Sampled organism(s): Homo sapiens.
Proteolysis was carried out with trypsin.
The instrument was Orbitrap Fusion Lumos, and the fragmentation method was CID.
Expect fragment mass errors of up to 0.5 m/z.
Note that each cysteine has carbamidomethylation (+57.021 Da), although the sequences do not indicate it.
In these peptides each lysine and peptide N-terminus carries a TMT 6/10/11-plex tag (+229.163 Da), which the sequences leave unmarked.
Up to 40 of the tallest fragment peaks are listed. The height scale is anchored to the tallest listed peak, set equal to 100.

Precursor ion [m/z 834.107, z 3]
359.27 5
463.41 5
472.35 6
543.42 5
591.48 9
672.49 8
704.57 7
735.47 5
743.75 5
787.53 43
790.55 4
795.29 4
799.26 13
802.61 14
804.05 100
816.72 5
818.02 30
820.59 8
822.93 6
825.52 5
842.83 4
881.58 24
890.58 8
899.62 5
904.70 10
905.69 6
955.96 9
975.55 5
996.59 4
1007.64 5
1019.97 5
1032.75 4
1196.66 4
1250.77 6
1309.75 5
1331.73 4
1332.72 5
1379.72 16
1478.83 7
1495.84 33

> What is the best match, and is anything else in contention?
QNESATDEINHQSLIQSK, probability 99%

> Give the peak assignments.
799.26 b12^2, 904.70 y6, 955.96 b15^2, 591.48 y3, 704.57 y4, 905.69 y6 M+1, 472.35 b2, 359.27 y1-NH3, 463.41 y2, 975.55 b7, 1032.75 y7, 1331.73 b10

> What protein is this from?
Serine protease FAM111B (FAM111B, Q6SJ93), residues 285 to 302.

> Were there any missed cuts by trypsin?
There are none.

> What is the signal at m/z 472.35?
m/z 472.35: b2, the first 2 residues (QN), charge 1+.

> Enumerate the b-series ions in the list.
b2, b7, b10, b12 and b15.